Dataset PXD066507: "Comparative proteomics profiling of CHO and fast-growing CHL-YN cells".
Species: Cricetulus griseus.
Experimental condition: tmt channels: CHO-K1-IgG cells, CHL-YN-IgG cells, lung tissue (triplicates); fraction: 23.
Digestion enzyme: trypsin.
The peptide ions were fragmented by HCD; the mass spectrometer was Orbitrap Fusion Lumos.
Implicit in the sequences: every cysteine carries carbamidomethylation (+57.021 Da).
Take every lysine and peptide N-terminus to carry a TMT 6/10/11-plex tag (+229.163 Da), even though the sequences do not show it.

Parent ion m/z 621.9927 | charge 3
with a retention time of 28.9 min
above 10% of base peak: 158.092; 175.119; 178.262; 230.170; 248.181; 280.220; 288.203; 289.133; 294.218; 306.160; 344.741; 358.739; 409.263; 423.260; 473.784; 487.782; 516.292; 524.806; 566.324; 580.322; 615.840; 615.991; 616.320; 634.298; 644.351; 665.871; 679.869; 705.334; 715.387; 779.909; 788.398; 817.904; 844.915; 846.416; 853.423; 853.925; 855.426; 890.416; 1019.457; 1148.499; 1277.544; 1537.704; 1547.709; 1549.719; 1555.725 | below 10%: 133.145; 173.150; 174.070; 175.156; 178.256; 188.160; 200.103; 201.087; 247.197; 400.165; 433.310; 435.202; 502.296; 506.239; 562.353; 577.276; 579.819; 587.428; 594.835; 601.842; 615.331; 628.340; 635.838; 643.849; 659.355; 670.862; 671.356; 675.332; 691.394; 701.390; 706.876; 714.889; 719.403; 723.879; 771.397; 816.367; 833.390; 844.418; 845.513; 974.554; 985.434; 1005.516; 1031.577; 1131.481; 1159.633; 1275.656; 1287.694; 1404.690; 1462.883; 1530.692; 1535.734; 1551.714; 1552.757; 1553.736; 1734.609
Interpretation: KEEEGQAGAAEMR
ID confidence: 99%
PTMs: only the fixed ones
Molecular formula: C71[13C]8H132N20[15N]2O27S
Precursor error: +0.0 ppm
Peaks accounted for: y(1)-NH3 at 158.092 | y(1) at 175.119 | int QA at 200.103 | int AE at 201.087 | cleaved tag at 230.170 | y(2)-NH3 at 289.133 | b(1)^2 at 294.218 | y(2) at 306.160 | b(2)^2 at 358.739 | b(3)^2 at 423.260 | y(3) at 435.202 | b(4)^2 at 487.782 | y(4) at 506.239 | b(5)^2 at 516.292 | y(5) at 577.276 | b(6)^2 at 580.322 | b(1) at 587.428 | b(7)^2 at 615.840 | parent-H2O^3 at 615.991 | parent-NH3^3 at 616.320 | y(6) at 634.298 | b(8)-NH3^2 at 635.838 | b(8)^2 at 644.351 | b(9)-H2O^2 at 670.862 | b(9)-NH3^2 at 671.356 | b(9)^2 at 679.869 | y(7) at 705.334 | b(10)-NH3^2 at 706.876 | b(10)^2 at 715.387 | b(11)-NH3^2 at 771.397 | b(11)^2 at 779.909 | y(8)-NH3 at 816.367 | y(8) at 833.390 | b(3) at 845.513 | y(9) at 890.416 | b(4) at 974.554 | y(10) at 1019.457 | b(5) at 1031.577 | y(11)-NH3 at 1131.481 | y(11) at 1148.499 | b(6) at 1159.633 | y(12) at 1277.544 | b(8) at 1287.694